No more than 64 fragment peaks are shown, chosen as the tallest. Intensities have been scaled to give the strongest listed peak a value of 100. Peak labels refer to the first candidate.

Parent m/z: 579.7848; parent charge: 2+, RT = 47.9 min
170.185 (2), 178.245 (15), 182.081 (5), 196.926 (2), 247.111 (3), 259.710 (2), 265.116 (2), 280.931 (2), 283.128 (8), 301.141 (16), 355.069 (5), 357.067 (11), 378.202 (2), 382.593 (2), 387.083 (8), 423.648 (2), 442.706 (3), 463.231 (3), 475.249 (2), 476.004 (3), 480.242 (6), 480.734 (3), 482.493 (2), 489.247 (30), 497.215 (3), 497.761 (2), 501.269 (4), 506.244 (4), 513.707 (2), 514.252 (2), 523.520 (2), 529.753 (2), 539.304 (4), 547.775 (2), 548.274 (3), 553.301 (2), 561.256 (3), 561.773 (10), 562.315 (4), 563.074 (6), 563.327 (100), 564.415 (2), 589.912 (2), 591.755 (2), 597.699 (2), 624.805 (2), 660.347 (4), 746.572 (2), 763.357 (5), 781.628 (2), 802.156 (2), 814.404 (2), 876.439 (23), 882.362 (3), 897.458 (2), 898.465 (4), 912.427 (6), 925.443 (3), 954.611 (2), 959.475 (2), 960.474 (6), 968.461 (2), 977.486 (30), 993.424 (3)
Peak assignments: 489.247 -> b8++; 977.486 -> b8+; 876.439 -> b7+; 283.128 -> y2+; 480.242 -> b8-H2O++; 182.081 -> y1+; 763.357 -> b6+; 660.347 -> b5+; 480.734 -> b8-NH3++; 265.116 -> y2-H2O+; 378.202 -> y3-H2O+; 959.475 -> b8-H2O+
Leading candidate: RVFQECLTY
Match confidence: probable
Other contenders: n/a
Error: +1.0 ppm
Backbone bonds with an ion: 4 of 8
Source protein: Serine/threonine-protein phosphatase 2A regulatory subunit B'' subunit gamma (PPP2R3C, Q969Q6)
Residues: 313-321

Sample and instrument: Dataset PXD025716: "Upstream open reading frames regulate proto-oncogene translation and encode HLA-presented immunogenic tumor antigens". This one is from Homo sapiens. Experimental condition: material: CD34-enriched hematopoietic progenitor cells from mobilized blood; clinical group: benign (no hematological malignancy); extract: HLA class I peptides (W6/32 immunoaffinity); method: nano-LC-MS/MS, Orbitrap Fusion Lumos, CID, positive. No enzymatic digestion preceded the measurement of these peptides. Fragmentation type: CID.